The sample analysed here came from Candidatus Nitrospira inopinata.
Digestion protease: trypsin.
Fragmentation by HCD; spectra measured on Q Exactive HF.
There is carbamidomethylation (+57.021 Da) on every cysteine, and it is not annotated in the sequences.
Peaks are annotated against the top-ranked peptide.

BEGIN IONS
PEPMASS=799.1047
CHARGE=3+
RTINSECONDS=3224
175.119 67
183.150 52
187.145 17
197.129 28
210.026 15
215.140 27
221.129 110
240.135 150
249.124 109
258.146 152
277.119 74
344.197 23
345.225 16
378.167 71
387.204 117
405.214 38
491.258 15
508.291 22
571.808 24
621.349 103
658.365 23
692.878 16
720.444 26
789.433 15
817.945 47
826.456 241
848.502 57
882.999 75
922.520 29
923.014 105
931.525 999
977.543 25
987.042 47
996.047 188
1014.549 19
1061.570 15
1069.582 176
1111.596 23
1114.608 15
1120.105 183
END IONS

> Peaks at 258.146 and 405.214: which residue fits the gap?
A residue mass of 147.068, that of phenylalanine (F), matches the observed gap of 147.068.

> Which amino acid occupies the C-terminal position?
Residue: arginine (R).

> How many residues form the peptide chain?
Number of residues: 20.

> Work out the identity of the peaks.
175.119  y1
221.129  int TF-CO
240.135  b2-H2O
249.124  int TF
258.146  b2
277.119  int FE
345.225  y3
378.167  int TFE
387.204  b3-H2O
405.214  b3
491.258  y4-NH3
508.291  y4
692.878  y11²⁺
720.444  y6
789.433  y13-NH3²⁺
817.945  y14-NH3²⁺
826.456  y14²⁺
848.502  y7
882.999  y15²⁺
922.520  y16-H2O²⁺
923.014  y16-NH3²⁺
931.525  y16²⁺
977.543  y8
987.042  y17-H2O²⁺
996.047  y17²⁺
1069.582  y18²⁺
1111.596  y19-NH3²⁺
1114.608  y9
1120.105  y19²⁺

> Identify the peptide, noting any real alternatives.
- (+43.01)-ITFEPIGPIRNHEQVLYGLR (probable, 85%)

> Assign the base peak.
The ion y16²⁺ accounts for m/z 931.525: the last 16 residues (PIGPIRNHEQVLYGLR), charge 2+.